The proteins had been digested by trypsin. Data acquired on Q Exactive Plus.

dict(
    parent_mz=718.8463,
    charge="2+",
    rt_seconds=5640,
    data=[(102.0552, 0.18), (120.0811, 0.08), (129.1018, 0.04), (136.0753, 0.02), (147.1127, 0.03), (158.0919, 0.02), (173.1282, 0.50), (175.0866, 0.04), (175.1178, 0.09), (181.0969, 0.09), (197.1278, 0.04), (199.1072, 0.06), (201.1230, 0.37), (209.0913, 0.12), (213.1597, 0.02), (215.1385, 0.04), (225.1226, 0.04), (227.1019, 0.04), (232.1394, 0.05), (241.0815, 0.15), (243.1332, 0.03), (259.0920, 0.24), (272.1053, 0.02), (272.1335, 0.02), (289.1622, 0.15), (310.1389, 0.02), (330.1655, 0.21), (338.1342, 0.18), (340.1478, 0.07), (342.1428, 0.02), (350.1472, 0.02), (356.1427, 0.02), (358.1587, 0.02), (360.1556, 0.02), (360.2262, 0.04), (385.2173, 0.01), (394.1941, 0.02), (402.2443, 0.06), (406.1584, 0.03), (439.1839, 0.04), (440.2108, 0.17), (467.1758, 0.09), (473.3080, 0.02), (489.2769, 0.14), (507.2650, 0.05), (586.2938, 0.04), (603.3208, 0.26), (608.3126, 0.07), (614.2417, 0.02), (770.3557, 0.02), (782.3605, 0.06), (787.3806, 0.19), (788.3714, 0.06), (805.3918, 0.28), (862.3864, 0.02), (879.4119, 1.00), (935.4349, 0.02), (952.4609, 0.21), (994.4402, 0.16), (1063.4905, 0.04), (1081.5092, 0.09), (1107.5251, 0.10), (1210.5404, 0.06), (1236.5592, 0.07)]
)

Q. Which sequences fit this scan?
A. {"SLELDPC(+71.04)TGFQR": 0.90}

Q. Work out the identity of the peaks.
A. 175.1178: y_1, 507.2650: y_4, 608.3126: y_5, 782.3605: y_6, 879.4119: y_7, 440.2108: y_7^2, 994.4402: y_8, 1107.5251: y_9, 1236.5592: y_10, 201.1230: b_2, 330.1655: b_3, 158.0919: y_1-NH3, 862.3864: y_7-NH3, 173.1282: a_2, 215.1385: int(LE-CO), 225.1226: int(LE-H2O), 243.1332: int(LE), 272.1053: int(PC(+71.04)), 340.1478: int(ELD-H2O), 358.1587: int(ELD), 102.0552: E immonium, 120.0811: F immonium

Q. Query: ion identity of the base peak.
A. The ion observed at m/z 879.4119 is y_7. It represents the last 7 residues (PCTGFQR), charge 1+.

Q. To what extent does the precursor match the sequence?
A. Theoretical m/z 718.8456; mass error +1.0 ppm.

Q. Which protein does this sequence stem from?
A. Poly(A)-specific ribonuclease PARN (Parn, Q8VDG3), residues 192 to 203.

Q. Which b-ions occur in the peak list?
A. b2 and b3.